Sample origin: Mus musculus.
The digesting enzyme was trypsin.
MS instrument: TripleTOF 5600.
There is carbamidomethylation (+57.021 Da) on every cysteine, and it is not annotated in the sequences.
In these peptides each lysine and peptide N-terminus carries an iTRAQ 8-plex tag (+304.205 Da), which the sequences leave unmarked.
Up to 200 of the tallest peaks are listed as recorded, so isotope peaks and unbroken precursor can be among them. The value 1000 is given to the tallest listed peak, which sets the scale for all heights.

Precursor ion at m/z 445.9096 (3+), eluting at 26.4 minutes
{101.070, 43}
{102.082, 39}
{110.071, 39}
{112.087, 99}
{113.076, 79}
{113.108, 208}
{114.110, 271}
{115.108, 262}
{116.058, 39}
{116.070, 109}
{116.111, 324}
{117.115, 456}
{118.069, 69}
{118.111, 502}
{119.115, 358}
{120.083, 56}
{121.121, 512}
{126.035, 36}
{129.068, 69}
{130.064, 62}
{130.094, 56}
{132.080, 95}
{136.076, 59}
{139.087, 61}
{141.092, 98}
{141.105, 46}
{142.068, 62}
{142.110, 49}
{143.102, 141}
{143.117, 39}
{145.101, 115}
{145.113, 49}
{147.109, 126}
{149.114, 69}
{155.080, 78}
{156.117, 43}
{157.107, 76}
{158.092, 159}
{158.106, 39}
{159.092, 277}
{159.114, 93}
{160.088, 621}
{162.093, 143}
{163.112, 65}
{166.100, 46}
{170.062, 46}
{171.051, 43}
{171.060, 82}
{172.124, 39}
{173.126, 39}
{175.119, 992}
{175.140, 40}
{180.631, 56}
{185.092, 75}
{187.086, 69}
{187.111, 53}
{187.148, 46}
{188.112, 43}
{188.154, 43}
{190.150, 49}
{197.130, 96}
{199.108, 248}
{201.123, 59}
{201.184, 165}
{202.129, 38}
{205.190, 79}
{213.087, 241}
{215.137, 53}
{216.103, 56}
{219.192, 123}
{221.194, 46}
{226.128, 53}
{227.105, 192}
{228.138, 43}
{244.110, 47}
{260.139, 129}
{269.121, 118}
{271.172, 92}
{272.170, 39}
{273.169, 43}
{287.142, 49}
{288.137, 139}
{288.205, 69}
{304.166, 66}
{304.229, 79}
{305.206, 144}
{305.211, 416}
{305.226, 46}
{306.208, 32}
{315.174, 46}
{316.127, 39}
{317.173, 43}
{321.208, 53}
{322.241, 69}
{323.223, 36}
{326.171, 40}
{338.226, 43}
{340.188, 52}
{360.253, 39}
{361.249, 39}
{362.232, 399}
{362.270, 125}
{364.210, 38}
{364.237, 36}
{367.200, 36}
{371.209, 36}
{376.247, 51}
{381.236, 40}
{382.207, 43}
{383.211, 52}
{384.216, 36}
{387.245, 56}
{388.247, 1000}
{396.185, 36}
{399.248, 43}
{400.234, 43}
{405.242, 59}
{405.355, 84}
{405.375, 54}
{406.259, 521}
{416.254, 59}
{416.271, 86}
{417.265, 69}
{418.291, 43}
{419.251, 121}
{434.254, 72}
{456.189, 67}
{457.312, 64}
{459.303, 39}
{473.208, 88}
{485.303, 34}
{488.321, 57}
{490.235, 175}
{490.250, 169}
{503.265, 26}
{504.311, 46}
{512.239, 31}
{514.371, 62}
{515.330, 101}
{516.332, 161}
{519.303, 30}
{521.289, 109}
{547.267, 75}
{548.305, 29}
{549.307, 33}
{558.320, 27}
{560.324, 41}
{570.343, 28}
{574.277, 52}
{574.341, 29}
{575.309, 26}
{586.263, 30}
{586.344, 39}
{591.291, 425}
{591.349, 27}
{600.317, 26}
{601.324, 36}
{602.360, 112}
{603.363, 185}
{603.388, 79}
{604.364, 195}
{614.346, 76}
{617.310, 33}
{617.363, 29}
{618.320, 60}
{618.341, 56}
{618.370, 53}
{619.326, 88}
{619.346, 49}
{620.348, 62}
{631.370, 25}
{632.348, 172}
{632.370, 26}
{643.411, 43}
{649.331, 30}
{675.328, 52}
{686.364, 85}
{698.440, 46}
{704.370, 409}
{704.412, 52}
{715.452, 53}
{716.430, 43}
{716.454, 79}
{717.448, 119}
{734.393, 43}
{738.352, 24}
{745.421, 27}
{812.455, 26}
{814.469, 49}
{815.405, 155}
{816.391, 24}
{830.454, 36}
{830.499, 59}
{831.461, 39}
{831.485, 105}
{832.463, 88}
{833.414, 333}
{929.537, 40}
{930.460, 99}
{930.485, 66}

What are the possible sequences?
TPELTWER - 99%

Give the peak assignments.
175.119: y1
304.166: y2
490.235: y3
591.291: y4
704.370: y5
833.414: y6
930.460: y7
406.259: b1
632.348: b3
157.107: y1-H2O
158.092: y1-NH3
473.208: y3-NH3
287.142: y4-H2O 2+
686.364: y5-H2O
815.405: y6-H2O
816.391: y6-NH3
485.303: b2-H2O
614.346: b3-H2O
604.364: a3
340.188: int(PEL)
112.087: immonium R-NH3
159.092: immonium W
305.211: intact tag
113.108: reporter ion
114.110: reporter ion
115.108: reporter ion
116.111: reporter ion
117.115: reporter ion
118.111: reporter ion
119.115: reporter ion
121.121: reporter ion

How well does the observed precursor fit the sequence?
Taking 445.9118 as the calculated m/z, the error equals -5.0 ppm.